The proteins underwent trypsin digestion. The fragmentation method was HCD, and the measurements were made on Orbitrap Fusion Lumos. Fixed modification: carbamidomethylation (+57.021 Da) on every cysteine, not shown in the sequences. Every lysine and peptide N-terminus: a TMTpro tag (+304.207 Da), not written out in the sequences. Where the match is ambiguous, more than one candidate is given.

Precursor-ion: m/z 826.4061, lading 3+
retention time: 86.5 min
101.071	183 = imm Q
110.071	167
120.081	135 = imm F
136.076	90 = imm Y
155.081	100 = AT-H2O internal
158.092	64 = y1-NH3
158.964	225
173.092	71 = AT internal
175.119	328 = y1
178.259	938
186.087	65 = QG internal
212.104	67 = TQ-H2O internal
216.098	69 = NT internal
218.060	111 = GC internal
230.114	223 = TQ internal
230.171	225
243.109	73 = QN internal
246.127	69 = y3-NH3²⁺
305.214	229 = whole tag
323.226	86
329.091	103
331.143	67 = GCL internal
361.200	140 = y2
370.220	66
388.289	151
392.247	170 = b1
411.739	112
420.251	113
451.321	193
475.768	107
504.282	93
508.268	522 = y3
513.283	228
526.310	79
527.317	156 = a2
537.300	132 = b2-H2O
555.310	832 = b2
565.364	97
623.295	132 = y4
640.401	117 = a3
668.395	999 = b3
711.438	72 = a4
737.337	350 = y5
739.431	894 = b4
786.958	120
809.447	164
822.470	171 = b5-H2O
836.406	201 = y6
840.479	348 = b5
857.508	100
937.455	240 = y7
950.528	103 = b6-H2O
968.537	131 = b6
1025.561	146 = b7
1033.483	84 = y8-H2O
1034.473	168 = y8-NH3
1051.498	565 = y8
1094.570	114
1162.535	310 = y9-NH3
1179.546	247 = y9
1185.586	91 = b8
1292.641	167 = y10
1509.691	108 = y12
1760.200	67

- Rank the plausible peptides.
  * SYIATQGCLQNTVNDFWR (prob. 90%)

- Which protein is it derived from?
  Tyrosine-protein phosphatase non-receptor type 11 (Ptpn11, P35235), residues 326 to 343.

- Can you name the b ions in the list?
  b1, b2, b3, b4, b5, b6, b7 and b8.

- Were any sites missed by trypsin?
  Zero missed sites.

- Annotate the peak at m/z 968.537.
  m/z 968.537 is labelled b6, which refers to the first 6 residues (SYIATQ), charge 1+.